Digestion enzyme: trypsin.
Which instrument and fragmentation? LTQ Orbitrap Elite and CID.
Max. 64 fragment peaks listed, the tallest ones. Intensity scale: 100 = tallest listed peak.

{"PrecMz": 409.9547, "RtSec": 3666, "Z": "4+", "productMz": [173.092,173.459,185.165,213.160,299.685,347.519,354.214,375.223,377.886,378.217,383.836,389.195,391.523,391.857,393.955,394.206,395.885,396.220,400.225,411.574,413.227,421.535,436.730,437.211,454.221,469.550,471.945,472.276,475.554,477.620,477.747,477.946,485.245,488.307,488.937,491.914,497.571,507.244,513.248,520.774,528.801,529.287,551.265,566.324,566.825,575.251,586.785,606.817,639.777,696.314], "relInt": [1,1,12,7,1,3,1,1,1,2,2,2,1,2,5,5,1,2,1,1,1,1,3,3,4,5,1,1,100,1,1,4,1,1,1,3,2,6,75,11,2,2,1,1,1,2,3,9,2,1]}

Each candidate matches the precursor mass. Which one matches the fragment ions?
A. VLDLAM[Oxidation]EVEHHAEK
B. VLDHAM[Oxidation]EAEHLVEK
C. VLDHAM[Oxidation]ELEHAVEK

B, namely VLDHAM[Oxidation]EAEHLVEK.

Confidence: 0.99
Fragment assignments: y12^3+ = 475.554, y13^3+ = 513.248, a2 = 185.165, b2 = 213.160, precursor-CH4SO^4+ M+1 = 394.206, precursor-CH4SO^4+ = 393.955, y11^3+ = 437.211, y10^2+ = 586.785, b10^3+ = 383.836, b13^3+ = 497.571, b10^2+ = 575.251, y10^3+ M+1 = 391.857, y3 = 375.223, y4 = 488.307, y10^3+ = 391.523, y8^2+ = 477.747, y9^2+ = 551.265, y7^2+ = 413.227, b11^3+ = 421.535